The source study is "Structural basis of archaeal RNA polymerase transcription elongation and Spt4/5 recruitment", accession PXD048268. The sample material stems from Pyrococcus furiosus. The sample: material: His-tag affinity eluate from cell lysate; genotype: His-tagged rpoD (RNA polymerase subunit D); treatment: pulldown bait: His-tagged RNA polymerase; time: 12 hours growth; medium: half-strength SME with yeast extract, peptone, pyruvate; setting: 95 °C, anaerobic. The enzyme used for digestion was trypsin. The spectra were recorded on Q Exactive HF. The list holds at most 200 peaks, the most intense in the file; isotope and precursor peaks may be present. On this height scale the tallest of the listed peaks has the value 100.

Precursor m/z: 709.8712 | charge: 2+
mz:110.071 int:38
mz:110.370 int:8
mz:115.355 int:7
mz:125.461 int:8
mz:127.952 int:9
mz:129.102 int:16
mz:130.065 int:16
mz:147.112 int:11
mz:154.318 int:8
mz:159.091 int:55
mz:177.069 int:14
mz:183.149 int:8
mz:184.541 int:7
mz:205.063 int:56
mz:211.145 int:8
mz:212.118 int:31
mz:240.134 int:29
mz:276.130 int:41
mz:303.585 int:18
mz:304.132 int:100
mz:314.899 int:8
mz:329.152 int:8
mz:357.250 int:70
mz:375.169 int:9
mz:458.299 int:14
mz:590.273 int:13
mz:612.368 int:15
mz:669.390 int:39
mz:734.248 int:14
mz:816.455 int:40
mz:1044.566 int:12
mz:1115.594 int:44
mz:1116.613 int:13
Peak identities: 147.112 y1 | 357.250 y3 | 458.299 y4 | 612.368 y6 | 669.390 y7 | 816.455 y8 | 1044.566 y10 | 1115.594 y11 | 205.063 b2 | 304.132 b3 | 375.169 b4 | 129.102 y1-H2O | 240.134 b3-CH4SO | 177.069 a2 | 183.149 int(PL-CO) | 211.145 int(PL)
Match: M[Oxidation]GVAEVFGPGTPLK (prob. 0.99)
Mods: oxidation on M1
Mass error: +0.2 ppm
Explained intensity: 61%
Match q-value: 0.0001
Neutral mass: 1417.728 Da
Residues whose order the peaks leave open: M1-G2, E5-V6, P9-G10, P12-L13